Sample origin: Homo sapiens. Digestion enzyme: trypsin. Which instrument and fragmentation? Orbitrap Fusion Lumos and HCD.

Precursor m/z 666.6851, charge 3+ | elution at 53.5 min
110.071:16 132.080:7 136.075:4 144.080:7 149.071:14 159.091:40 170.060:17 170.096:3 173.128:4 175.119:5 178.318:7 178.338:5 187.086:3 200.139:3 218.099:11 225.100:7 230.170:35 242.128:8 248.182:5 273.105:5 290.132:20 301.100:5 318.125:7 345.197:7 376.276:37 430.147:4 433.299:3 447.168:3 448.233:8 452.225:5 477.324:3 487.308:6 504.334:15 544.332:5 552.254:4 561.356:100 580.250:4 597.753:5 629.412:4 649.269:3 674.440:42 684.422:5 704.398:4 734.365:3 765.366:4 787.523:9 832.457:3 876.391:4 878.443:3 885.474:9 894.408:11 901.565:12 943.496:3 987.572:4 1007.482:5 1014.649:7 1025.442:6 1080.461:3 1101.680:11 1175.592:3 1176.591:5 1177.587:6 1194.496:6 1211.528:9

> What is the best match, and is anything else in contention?
WMEANQHSLNILGQK(+229.16)
How sure: 99%
Also possible: none

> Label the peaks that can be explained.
[(110.071, "Imm-H"), (159.091, "Imm-W"), (230.170, "whole tag"), (290.132, "a2"), (318.125, "b2"), (376.276, "y1"), (447.168, "b3"), (452.225, "internal HSLN"), (487.308, "y2-NH3"), (504.334, "y2"), (544.332, "y3-NH3"), (561.356, "y3"), (597.753, "b10-NH3²⁺"), (674.440, "y4"), (787.523, "y5"), (832.457, "y13-NH3²⁺"), (901.565, "y6"), (1014.649, "y7"), (1080.461, "b9-NH3"), (1101.680, "y8"), (1194.496, "b10-NH3"), (1211.528, "b10")]

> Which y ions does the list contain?
y1, y2, y3, y4, y5, y6, y7 and y8.

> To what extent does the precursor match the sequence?
Theoretical m/z = 666.6858, thus error = -1.0 ppm.